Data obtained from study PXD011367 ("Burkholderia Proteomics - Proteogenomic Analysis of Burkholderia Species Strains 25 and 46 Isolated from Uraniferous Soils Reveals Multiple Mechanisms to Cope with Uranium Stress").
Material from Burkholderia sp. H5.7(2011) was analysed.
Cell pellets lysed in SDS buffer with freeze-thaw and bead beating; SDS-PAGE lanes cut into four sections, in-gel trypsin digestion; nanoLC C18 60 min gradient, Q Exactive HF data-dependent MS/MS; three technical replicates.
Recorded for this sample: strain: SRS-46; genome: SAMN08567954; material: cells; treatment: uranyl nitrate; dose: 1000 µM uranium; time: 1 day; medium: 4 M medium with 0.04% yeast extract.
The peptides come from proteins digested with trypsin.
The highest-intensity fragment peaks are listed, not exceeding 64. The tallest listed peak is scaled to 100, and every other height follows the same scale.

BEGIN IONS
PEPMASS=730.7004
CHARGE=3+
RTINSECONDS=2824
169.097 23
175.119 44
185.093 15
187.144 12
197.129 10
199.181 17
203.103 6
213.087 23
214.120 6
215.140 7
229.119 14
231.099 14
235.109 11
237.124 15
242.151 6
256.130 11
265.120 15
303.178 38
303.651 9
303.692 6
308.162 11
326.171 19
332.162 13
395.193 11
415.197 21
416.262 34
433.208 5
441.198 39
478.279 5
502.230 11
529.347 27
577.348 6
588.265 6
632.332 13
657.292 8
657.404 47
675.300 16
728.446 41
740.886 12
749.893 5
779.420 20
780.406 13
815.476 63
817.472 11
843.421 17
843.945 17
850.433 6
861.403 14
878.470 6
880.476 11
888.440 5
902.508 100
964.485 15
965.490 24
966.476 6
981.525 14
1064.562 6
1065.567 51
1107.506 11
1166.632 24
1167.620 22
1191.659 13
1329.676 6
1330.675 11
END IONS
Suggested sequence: ETLDFSPAYTYSSAQLIQR
Estimated confidence: very strong
Formula: C98H148N24O33; Calculated mass: 2189.0641 Da; Bond coverage: 12 of 18; Observed mass: 2189.079 Da; Order not shown by the fragments: E1-T2, L3-A8
Marked peaks:
175.119 → y1
303.178 → y2
416.262 → y3
529.347 → y4
657.404 → y5
728.446 → y6
815.476 → y7
902.508 → y8
1065.567 → y9
1166.632 → y10
1329.676 → y11
231.099 → b2
861.403 → b8
740.886 → y13-NH3^2
213.087 → b2-H2O
326.171 → b3-H2O
441.198 → b4-H2O
588.265 → b5-H2O
675.300 → b6-H2O
1107.506 → b10-H2O
203.103 → a2
169.097 → int PA
185.093 → int SP
187.144 → int TL-CO
197.129 → int TL-H2O
215.140 → int TL
229.119 → int LD
235.109 → int FS
237.124 → int YT-CO
242.151 → int QL
256.130 → int SPA
265.120 → int YT
332.162 → int FSP
433.208 → int PAYT